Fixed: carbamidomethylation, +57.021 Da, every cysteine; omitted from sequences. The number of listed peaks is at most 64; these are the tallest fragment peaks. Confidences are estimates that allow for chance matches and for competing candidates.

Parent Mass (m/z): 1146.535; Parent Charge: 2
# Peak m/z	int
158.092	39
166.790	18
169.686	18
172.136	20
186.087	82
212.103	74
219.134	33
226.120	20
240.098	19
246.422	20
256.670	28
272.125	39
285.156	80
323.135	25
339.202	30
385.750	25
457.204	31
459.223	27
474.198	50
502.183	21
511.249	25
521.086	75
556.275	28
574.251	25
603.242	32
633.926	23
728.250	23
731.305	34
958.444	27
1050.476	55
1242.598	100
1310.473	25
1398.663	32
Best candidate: NAVGDVIDKSQDPNFDEQTSL
Estimated probability: 90%
Lower-ranked matches: none found
Mods: none | Formula: C96H150N26O39 | Intensity explained: 53% | Backbone bonds with an ion: 6 of 20 | From protein: 2-oxoisovalerate dehydrogenase subunit alpha, mitochondrial (bckd-1A, O45924) | Species: Caenorhabditis elegans | Neutral mass: 2291.055 Da | Cleavage: one end was not made by the enzyme | Order not fixed by the main ion series: N1-A2, G4-D5, I7-D12, P13-T19, S20-L21
What each peak is: 158.092 [a2] | 186.087 [b2] | 219.134 [y2] | 272.125 [int VGD] | 285.156 [b3] | 457.204 [b5] | 459.223 [int DKSQ] | 474.198 [int DPNF] | 556.275 [b6] | 603.242 [int PNFDE] | 731.305 [int PNFDEQ] | 1050.476 [y9] | 1242.598 [b12]

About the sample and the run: The sample is from Caenorhabditis elegans. Protein digestion was performed with chymotrypsin.